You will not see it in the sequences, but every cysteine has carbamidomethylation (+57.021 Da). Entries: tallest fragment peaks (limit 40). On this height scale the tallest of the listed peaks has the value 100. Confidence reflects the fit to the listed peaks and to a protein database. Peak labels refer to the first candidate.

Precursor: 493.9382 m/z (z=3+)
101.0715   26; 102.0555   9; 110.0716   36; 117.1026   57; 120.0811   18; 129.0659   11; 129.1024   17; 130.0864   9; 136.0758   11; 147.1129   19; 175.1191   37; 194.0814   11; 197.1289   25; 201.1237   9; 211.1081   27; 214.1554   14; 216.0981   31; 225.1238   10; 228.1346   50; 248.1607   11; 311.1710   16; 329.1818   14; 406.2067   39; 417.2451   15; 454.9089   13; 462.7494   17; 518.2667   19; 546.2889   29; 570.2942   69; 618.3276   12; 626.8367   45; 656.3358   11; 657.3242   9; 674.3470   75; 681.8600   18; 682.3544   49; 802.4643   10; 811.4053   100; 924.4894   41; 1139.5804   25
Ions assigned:
811.4053 → y6
674.3470 → y5
570.2942 → y9^2
228.1346 → b2
682.3544 → y11-NH3^2
626.8367 → y10^2
924.4894 → y7
406.2067 → y6^2
175.1191 → y1
110.0716 → immonium H
216.0981 → int SQ
546.2889 → y4
211.1081 → b2-NH3
101.0715 → immonium Q
1139.5804 → y9
518.2667 → y8-NH3^2
681.8600 → y11-H2O^2
462.7494 → y7^2
311.1710 → int QIS-H2O
417.2451 → y3
329.1818 → int QIS
618.3276 → y10-NH3^2
656.3358 → y5-H2O
102.0555 → immonium E
657.3242 → y5-NH3
201.1237 → int IS
Proposed sequence: VQISQLHQEIQ[Deamidated]R - 0.99
PTMs: deamidation on Q11
Calculated monoisotopic mass: 1478.7841 Da
Error: +5.8 ppm
Species: Homo sapiens
Observed mass: 1478.793 Da
Order taken from the database: V1-Q2, S4-Q5, I10-Q11

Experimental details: The sample originates from Homo sapiens. Conditions of this sample: material: stimulated saliva; extract: LysC and trypsin digest; method: nano-LC C18 reversed phase, Q Exactive HF, top12 DDA HCD. Digested with trypsin. Fragmentation technique: HCD.